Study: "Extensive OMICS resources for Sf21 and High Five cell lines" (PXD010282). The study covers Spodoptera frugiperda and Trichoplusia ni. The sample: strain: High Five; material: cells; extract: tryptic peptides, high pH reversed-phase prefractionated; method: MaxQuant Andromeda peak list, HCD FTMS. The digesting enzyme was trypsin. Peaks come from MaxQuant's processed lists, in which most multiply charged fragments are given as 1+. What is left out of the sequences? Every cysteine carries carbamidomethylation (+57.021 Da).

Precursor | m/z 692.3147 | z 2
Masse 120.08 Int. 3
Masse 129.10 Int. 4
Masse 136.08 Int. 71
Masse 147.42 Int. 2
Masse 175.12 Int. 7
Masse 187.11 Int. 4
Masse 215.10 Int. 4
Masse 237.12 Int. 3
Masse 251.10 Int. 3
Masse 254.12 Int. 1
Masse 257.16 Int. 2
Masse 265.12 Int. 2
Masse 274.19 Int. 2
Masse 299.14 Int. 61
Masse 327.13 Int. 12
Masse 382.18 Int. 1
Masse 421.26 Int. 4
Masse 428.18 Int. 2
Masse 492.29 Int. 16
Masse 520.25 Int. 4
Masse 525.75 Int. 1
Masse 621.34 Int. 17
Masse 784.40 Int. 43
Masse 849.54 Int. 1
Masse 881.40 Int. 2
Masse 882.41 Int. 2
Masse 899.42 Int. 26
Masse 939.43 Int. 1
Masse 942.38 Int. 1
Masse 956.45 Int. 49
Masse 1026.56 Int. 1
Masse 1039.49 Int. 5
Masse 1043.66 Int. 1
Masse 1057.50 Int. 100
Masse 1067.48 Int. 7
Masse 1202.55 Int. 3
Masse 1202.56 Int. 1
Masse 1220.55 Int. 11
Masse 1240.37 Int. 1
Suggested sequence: YYTGN(deam)YEAFVR (confidence 0.99)
Elemental formula: C65H86N14O20 | Theoretical neutral mass: 1382.6143 Da | Precursor mass error: +0.4 ppm | Cleavages seen: 10 of 10 | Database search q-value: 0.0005 | Residues whose order the peaks leave open: none
Interpreted peaks:
- imm(F), 120.08
- imm(Y), 136.08
- y1, 175.12
- internal-YT-CO, 237.12
- y2-NH3, 257.16
- internal-YT, 265.12
- y2, 274.19
- a2, 299.14
- b2, 327.13
- y3, 421.26
- b3, 428.18
- y4, 492.29
- y9-H2O++, 520.25
- y5, 621.34
- y6, 784.40
- y7, 899.42
- y8-NH3, 939.43
- y8, 956.45
- y9-H2O, 1039.49
- y9, 1057.50
- y10-H2O, 1202.55
- y10, 1220.55